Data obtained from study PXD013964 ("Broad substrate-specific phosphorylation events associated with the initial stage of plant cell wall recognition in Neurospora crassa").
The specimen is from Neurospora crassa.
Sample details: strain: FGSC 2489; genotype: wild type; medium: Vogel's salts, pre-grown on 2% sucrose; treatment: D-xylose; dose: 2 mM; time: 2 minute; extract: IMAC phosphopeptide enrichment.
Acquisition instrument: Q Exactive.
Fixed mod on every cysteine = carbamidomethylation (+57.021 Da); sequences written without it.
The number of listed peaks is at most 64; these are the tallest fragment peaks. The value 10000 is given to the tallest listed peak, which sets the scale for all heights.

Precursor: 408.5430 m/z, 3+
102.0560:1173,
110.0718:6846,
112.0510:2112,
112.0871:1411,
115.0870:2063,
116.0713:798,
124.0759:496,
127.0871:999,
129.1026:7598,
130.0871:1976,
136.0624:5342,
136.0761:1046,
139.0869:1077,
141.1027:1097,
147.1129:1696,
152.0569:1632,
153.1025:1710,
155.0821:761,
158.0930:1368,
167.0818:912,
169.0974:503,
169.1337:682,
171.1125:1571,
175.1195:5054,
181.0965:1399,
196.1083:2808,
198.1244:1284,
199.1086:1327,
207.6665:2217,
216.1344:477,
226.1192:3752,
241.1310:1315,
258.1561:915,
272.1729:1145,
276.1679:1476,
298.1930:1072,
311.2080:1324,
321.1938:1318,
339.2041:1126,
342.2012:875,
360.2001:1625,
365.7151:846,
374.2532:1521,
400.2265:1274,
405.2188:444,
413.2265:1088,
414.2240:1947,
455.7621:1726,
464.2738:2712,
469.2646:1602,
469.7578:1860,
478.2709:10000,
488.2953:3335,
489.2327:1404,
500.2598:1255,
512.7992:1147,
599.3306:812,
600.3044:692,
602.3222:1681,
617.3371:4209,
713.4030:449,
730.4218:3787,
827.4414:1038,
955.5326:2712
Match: TPS(ph)KLENARK - high
Precursor error: +0.1 ppm | Order not shown by the fragments: T1-P2, S3-K4, A8-R9
Ion assignments:
147.11 y1
374.25 y3
488.30 y4
617.34 y5
730.42 y6
365.72 y6++
199.11 b2
129.10 y1-H2O
130.09 y1-NH3
599.33 y5-H2O
600.30 y5-NH3
713.40 y6-NH3
464.27 y8-H3PO4++
512.80 y9-H3PO4++
181.10 b2-H2O
171.11 a2
102.06 E immonium
112.09 R-NH3 immonium